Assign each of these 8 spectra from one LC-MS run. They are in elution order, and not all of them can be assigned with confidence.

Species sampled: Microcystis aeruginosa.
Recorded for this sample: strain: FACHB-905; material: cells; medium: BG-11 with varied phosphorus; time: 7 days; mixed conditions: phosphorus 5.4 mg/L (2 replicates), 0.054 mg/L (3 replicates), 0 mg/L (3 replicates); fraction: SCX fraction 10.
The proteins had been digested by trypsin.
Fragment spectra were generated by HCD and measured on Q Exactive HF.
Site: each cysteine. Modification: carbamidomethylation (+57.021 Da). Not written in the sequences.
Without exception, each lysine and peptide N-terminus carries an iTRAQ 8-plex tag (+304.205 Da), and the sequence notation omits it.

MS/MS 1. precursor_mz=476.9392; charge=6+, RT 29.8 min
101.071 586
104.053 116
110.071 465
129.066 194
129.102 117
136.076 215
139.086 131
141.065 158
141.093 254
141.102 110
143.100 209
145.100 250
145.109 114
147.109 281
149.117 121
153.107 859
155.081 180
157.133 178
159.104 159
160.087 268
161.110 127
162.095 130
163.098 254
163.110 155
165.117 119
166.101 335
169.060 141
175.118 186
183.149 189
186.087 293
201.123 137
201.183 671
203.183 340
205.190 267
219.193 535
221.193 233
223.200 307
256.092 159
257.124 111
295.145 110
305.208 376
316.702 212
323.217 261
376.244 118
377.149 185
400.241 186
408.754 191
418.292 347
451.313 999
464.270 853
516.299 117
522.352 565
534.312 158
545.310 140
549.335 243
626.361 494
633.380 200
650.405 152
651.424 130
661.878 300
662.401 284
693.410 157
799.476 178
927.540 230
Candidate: IMIHQPLGGAQGQASDIAIQAK selected as M+1
Reliability: probable
Monoisotopic mass: 2854.5949 Da; Matched intensity: 40%; Source protein: ATP-dependent Clp protease proteolytic subunit (clpP, B0JL95); Location: 148-169; Observed mass: 2855.592 Da (M+1 peak)
What each peak is:
m/z 451.313: y1
m/z 522.352: y2
m/z 650.405: y3
m/z 418.292: b1
m/z 549.335: b2
m/z 799.476: b4
m/z 400.241: b4^2
m/z 927.540: b5
m/z 464.270: b5^2
m/z 626.361: b9^2
m/z 661.878: b10^2
m/z 633.380: y3-NH3
m/z 186.087: int(GGA)
m/z 257.124: int(GAQ)
m/z 101.071: immonium Q
m/z 104.053: immonium M
m/z 110.071: immonium H
m/z 305.208: tag ion

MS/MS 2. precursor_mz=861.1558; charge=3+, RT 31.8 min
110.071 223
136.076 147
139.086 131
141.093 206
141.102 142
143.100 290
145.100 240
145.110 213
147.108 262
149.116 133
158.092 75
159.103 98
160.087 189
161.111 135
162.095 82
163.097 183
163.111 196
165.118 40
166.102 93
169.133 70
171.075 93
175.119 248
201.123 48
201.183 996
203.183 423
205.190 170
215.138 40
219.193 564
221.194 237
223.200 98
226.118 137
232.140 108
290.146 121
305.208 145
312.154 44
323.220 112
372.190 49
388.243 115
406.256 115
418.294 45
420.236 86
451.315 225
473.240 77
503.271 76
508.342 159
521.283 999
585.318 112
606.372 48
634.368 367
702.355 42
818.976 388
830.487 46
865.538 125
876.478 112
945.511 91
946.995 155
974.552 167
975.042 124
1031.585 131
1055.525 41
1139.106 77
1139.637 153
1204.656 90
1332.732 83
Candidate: TDIPVN[Deamidated]IYRPNQPFIGK
Reliability: secure
Monoisotopic mass: 2580.4525 Da; Precursor mass error: -2.7 ppm; Matched intensity: 29%; Source protein: Ferredoxin--NADP reductase (petH, B0JT35); Location: 108-124; Observed mass: 2580.446 Da
What each peak is:
m/z 451.315: y1
m/z 508.342: y2
m/z 865.538: y5
m/z 818.976: y11^2
m/z 876.478: y12^2
m/z 974.552: y14^2
m/z 406.256: b1
m/z 521.283: b2
m/z 634.368: b3
m/z 830.487: b5
m/z 945.511: b6
m/z 503.271: b2-H2O
m/z 606.372: a3
m/z 312.154: int(PVN[Deamidated])
m/z 136.076: immonium Y
m/z 305.208: tag ion

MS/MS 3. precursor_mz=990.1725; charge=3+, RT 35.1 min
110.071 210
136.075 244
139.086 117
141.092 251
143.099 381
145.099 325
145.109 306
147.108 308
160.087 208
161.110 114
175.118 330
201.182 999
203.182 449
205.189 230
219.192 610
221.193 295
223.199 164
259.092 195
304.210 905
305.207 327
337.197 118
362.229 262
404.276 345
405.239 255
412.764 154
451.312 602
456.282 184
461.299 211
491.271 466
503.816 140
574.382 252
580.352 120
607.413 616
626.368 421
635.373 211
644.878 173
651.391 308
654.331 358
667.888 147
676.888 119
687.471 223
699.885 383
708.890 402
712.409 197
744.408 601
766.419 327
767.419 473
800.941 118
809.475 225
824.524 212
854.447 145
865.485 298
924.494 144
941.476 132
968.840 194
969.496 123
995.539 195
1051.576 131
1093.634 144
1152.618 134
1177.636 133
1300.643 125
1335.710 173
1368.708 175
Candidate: GEYLSSSQLDALSAM[Oxidation]VADSN[Deamidated]KR selected as M+1
Reliability: favoured
Other candidates: GEYLSSSQ[Deamidated]LDALSAM[Oxidation]VADSN[Deamidated]KR (outside chance)
Source protein: Phycocyanin beta subunit (cpcB1, B0JHB5); Location: 16-37; Observed mass: 2967.496 Da (M+1 peak)
What each peak is for the first candidate:
m/z 175.118: y1
m/z 607.413: y2
m/z 304.210: y2^2
m/z 809.475: y4
m/z 405.239: y4^2
m/z 924.494: y5
m/z 995.539: y6
m/z 362.229: b1
m/z 491.271: b2
m/z 654.331: b3
m/z 767.419: b4
m/z 854.447: b5
m/z 941.476: b6
m/z 1177.636: y8-CH4SO
m/z 1335.710: y10-CH4SO
m/z 136.075: immonium Y
m/z 305.207: tag ion

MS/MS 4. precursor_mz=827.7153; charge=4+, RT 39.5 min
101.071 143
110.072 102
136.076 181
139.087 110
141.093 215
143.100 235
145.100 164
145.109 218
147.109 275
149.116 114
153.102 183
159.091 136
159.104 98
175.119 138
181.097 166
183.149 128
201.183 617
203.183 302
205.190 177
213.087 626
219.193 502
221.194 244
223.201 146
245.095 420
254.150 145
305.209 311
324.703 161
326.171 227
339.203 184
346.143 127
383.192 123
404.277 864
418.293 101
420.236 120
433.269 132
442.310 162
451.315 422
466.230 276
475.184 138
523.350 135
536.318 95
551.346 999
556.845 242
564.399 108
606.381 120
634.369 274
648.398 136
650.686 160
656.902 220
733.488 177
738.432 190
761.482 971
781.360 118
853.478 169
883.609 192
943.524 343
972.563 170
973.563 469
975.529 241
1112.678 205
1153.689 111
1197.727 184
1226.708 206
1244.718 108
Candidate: VFPLPDLGTLPM[Oxidation]TEYTVGGDKK selected as M+1
Reliability: secure
Monoisotopic mass: 3305.8349 Da; Matched intensity: 57%; Source protein: Transketolase, central region (MAE_41400, B0JR93); Location: 366-387; Observed mass: 3306.832 Da (M+1 peak)
What each peak is:
m/z 451.315: y1
m/z 883.609: y2
m/z 442.310: y2^2
m/z 1112.678: y5
m/z 556.845: y5^2
m/z 606.381: y6^2
m/z 656.902: y7^2
m/z 738.432: y8^2
m/z 853.478: y10^2
m/z 975.529: y12^2
m/z 650.686: y12^3
m/z 404.277: b1
m/z 551.346: b2
m/z 648.398: b3
m/z 761.482: b4
m/z 973.563: b6
m/z 1244.718: b9
m/z 943.524: y12-CH4SO^2
m/z 1226.708: b9-H2O
m/z 523.350: a2
m/z 733.488: a4
m/z 213.087: int(PD)
m/z 245.095: int(PM[Oxidation])
m/z 326.171: int(LPD)
m/z 346.143: int(PM[Oxidation]T)
m/z 383.192: int(PDLG)
m/z 475.184: int(PM[Oxidation]TE)
m/z 136.076: immonium Y
m/z 305.209: tag ion

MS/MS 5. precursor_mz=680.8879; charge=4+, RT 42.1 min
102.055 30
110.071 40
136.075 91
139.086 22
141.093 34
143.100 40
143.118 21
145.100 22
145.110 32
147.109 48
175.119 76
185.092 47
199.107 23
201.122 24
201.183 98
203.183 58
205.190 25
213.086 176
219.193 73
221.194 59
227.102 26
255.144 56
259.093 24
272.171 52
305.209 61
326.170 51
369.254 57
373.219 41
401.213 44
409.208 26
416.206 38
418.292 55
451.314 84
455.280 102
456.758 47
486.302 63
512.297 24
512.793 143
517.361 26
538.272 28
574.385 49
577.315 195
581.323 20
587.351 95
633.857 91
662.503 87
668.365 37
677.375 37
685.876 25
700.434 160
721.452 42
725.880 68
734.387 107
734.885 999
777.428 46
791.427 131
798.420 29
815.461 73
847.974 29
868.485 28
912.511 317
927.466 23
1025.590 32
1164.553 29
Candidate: KGDDEISDILLPDLTLTPR selected as M+1
Reliability: secure
Monoisotopic mass: 2718.5265 Da; Matched intensity: 69%; Observed mass: 2719.522 Da (M+1 peak)
What each peak is:
m/z 175.119: y1
m/z 272.171: y2
m/z 373.219: y3
m/z 486.302: y4
m/z 587.351: y5
m/z 700.434: y6
m/z 815.461: y7
m/z 912.511: y8
m/z 456.758: y8^2
m/z 1025.590: y9
m/z 369.254: b1^2
m/z 455.280: b3^2
m/z 512.793: b4^2
m/z 577.315: b5^2
m/z 633.857: b6^2
m/z 677.375: b7^2
m/z 734.885: b8^2
m/z 791.427: b9^2
m/z 847.974: b10^2
m/z 255.144: y2-NH3
m/z 798.420: y7-NH3
m/z 668.365: b7-H2O^2
m/z 725.880: b8-H2O^2
m/z 185.092: int(PD-CO)
m/z 199.107: int(TP)
m/z 201.122: int(IS)
m/z 213.086: int(PD)
m/z 326.170: int(LPD)
m/z 102.055: immonium E
m/z 305.209: tag ion

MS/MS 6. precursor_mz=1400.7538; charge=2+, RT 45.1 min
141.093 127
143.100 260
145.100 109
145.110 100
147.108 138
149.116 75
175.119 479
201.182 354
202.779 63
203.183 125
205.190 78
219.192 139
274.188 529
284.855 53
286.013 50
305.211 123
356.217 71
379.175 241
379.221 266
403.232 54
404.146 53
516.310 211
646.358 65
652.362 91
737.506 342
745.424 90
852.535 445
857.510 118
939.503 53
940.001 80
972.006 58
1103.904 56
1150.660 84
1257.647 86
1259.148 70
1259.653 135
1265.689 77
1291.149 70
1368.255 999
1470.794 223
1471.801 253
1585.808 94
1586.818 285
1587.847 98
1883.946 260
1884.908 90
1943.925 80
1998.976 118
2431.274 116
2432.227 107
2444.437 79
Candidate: KDM[Oxidation]VDDEELLELVELEVR selected as M+2
Reliability: secure
Monoisotopic mass: 2797.4881 Da; Matched intensity: 38%; Source protein: Elongation factor Tu (tuf, B0JSE0); Location: 138-155; Observed mass: 2799.493 Da (M+2 peak)
What each peak is:
m/z 175.119: y1
m/z 274.188: y2
m/z 403.232: y3
m/z 516.310: y4
m/z 857.510: y7
m/z 1470.794: y12
m/z 1585.808: y13
m/z 737.506: b1
m/z 852.535: b2
m/z 356.217: int(ELL)
m/z 305.211: tag ion
m/z 1471.801: y12 13C
m/z 1586.818: y13 13C

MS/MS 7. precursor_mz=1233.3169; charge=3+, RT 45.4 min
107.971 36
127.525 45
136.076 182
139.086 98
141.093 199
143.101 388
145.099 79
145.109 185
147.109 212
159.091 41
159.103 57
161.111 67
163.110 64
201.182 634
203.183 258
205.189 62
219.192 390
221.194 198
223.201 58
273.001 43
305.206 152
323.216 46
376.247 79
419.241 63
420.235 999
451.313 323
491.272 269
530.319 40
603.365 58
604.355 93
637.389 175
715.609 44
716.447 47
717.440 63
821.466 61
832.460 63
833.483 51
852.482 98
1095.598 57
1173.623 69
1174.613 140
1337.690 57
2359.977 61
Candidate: N[Deamidated]AIIDNLDYAFTN[Deamidated]GIDKDEITNWK
Reliability: favoured
Other candidates: N[Deamidated]AIIDNLDYAFTNGIDKDEITNWK selected as M+1 (outside chance)
Source protein: Probable phosphoketolase (MAE_34870, B0JMM4); Location: 780-803; Observed mass: 3696.929 Da
What each peak is for the first candidate:
m/z 451.313: y1
m/z 637.389: y2
m/z 852.482: y4
m/z 821.466: y8^2
m/z 420.235: b1
m/z 491.272: b2
m/z 604.355: b3
m/z 717.440: b4
m/z 832.460: b5
m/z 1174.613: b8
m/z 136.076: immonium Y
m/z 159.091: immonium W

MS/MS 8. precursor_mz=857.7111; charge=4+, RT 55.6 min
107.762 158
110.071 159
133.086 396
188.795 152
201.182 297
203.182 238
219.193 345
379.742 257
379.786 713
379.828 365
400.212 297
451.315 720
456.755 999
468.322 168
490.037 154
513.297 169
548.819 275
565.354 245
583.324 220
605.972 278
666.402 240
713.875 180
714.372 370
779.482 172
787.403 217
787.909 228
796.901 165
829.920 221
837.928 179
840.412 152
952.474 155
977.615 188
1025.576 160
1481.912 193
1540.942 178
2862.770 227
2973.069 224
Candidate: DHLELIASENFTSAAVMAAQGSVLTNK selected as M+2
Reliability: probable
Monoisotopic mass: 3424.8122 Da; Matched intensity: 50%; Source protein: Serine hydroxymethyltransferase (glyA, B0JPX8); Location: 29-55; Observed mass: 3426.815 Da (M+2 peak)
What each peak is:
m/z 451.315: y1
m/z 565.354: y2
m/z 666.402: y3
m/z 779.482: y4
m/z 400.212: b4^2
m/z 456.755: b5^2
m/z 1025.576: b6
m/z 513.297: b6^2
m/z 548.819: b7^2
m/z 713.875: b10^2
m/z 787.403: b11^2
m/z 837.928: b12^2
m/z 952.474: b15^2
m/z 583.324: b8-H2O^2
m/z 110.071: immonium H
m/z 714.372: b10^2 13C
m/z 787.909: b11^2 13C